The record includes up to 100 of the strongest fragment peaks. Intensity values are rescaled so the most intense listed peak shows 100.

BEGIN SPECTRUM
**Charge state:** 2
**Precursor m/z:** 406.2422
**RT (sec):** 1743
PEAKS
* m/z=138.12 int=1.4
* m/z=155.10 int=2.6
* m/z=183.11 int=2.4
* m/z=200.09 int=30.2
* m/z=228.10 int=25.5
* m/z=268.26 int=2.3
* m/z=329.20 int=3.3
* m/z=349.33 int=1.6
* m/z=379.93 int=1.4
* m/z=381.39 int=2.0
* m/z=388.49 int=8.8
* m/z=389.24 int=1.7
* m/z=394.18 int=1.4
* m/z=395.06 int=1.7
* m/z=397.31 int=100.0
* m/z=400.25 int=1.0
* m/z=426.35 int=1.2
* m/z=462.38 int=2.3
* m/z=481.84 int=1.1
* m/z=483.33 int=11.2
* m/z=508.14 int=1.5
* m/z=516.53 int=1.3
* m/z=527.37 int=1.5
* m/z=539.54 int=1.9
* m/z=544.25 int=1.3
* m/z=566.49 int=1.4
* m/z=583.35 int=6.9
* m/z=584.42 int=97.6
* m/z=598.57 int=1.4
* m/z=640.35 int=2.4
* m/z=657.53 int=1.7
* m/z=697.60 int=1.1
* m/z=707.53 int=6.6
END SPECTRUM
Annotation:
m/z 155.10: y1+
m/z 200.09: a2+
m/z 228.10: b2+
m/z 268.26: y2+
m/z 329.20: b3+
m/z 397.31: p-H2O++
m/z 483.33: y4+
m/z 584.42: y5+
m/z 640.35: b6-NH3+
Suggested sequence: NLTSQIK[+8.0142]
Certainty: 99%
Also possible: none close
PTMs: a heavy SILAC label on K7 | Calculated mass: 810.4691 Da | Precursor mass error: +1.0 ppm | Intensity explained: 83% | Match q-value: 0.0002 | Source protein: 65 kDa membrane protein (NWMN_1872, A6QIG2) | Species: Staphylococcus aureus | Observed mass: 810.470 Da | Stretches of unproven order: N1-L2, S4-Q5

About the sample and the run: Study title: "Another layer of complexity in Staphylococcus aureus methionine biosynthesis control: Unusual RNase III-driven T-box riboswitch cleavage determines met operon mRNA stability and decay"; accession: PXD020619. Sample: Staphylococcus aureus subsp. aureus str. Newman. Enzyme: trypsin. Frag. method: CID. Fragment m/z values are accurate only to about 0.5.